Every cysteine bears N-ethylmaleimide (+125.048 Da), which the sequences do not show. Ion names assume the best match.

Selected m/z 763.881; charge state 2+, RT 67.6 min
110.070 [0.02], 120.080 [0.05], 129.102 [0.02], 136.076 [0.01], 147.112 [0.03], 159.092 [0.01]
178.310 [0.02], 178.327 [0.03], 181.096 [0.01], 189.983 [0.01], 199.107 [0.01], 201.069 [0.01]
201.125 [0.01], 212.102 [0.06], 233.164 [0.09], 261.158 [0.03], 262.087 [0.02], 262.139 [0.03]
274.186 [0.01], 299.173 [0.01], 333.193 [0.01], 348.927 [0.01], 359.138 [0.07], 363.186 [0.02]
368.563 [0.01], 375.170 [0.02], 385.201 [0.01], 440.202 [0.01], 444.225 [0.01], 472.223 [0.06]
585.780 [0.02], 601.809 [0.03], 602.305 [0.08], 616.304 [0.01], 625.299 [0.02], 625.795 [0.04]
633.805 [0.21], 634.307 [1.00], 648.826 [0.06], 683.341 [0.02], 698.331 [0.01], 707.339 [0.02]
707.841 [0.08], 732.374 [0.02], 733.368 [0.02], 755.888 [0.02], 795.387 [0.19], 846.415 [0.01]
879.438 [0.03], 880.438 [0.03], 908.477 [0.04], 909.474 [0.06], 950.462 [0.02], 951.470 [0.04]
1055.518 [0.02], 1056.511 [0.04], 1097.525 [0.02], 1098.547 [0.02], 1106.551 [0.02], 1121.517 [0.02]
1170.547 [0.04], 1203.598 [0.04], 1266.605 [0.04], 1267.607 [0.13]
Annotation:
- imm. F, 120.08
- y1-H2O, 129.10
- y1, 147.11
- a2, 233.16
- b2, 261.16
- y2, 262.14
- int PNM(ox), 359.14
- y3, 363.19
- int NM(ox)L, 375.17
- int PNM(ox)L, 472.22
- y11-CH4SO 2+, 601.81
- y11-NH3 2+, 625.30
- y11 2+, 633.81
- y6, 698.33
- y12 2+, 707.34
- b6, 732.37
- y7, 795.39
- y8, 908.48
- y9, 1055.52
- y11, 1266.61
Match: LFPNM(ox)LPSTFTDK (near certain, 99%)
Mods: oxidation on M5; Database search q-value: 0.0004; Residues whose order the peaks leave open: P3-N4, S8-F10

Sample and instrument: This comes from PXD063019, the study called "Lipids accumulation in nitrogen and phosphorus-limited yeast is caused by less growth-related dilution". The study covers Yarrowia lipolytica and Rhodotorula toruloides. Conditions of this sample: strain: IFO0880; material: cells; method: label-free data-dependent acquisition, Orbitrap Fusion Lumos. Peptides were generated by digestion with trypsin. Fragmented using HCD.